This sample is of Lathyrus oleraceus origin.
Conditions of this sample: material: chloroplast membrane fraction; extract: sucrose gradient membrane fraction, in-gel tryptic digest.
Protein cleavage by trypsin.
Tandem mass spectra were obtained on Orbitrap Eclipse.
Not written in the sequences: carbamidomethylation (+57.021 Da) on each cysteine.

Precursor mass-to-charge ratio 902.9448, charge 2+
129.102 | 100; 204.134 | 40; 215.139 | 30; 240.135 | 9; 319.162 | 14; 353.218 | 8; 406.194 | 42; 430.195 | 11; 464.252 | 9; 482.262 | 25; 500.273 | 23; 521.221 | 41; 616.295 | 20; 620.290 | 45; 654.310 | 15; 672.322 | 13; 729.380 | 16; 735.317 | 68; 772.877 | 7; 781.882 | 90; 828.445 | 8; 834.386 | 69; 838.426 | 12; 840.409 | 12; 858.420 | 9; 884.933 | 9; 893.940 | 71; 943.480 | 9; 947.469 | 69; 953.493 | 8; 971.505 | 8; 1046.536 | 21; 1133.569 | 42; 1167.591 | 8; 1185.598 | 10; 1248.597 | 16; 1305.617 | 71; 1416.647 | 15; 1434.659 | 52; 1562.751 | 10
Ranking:
#1 EIKEGDSVIVDVDSDGK (99%)
Elemental formula: C75H125N19O32 | Theoretical neutral mass: 1803.8738 Da | Intensity explained: 95% | Cleavages seen: 15 of 16 | Observed mass: 1803.875 Da | Residues whose order the peaks leave open: G16-K17
What each peak is: 129.102 y1-H2O, 781.882 y15^2+, 893.940 prec-H2O^2+, 1305.617 y13, 834.386 y8, 947.469 y9, 735.317 y7, 1434.659 y14, 620.290 y6, 406.194 y4, 1133.569 y11, 521.221 y5, 204.134 y2, 215.139 a2, 482.262 b4-H2O, 500.273 b4, 1046.536 y10, 616.295 y12-NH3^2+, 1248.597 y12, 1416.647 y14-H2O, 654.310 b6-H2O, 319.162 y3, 672.322 b6, 838.426 y16^2+, 840.409 b8-H2O, 430.195 int KEGD, 1562.751 y15, 1185.598 b11, 858.420 b8, 971.505 b9, 1167.591 b11-H2O, 953.493 b9-H2O, 353.218 b3-H2O, 772.877 y15-H2O^2+